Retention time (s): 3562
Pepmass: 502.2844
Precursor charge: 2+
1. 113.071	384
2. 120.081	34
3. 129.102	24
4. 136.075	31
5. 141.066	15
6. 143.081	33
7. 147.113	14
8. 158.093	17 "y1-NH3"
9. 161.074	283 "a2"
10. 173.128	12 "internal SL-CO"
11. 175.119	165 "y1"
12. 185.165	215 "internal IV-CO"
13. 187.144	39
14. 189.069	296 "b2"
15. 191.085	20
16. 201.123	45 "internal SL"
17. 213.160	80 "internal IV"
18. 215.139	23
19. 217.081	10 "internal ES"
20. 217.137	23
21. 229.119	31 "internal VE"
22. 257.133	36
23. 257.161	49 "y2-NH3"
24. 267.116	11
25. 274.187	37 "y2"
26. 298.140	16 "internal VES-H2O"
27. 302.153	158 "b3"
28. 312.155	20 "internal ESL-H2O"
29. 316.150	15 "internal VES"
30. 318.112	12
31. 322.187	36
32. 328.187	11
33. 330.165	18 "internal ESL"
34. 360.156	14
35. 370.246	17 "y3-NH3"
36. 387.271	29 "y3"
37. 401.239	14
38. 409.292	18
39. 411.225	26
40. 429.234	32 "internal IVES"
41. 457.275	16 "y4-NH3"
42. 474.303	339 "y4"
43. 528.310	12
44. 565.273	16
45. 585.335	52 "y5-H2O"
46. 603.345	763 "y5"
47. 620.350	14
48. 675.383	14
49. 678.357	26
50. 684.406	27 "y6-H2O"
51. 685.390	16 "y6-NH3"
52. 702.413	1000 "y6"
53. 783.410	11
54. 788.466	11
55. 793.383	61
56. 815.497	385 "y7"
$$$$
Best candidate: GMIVESLVR [0.99]
Molecular formula: C43H78N12O13S; Monoisotopic mass: 1002.5532 Da; Explained intensity: 81%; Bond coverage: 7 of 8; Precursor neutral mass: 1002.554 Da; Residues the ladder does not order: G1-M2

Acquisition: Proteolysis: trypsin. Mass spectrometer Orbitrap Exploris 480, fragmentation HCD.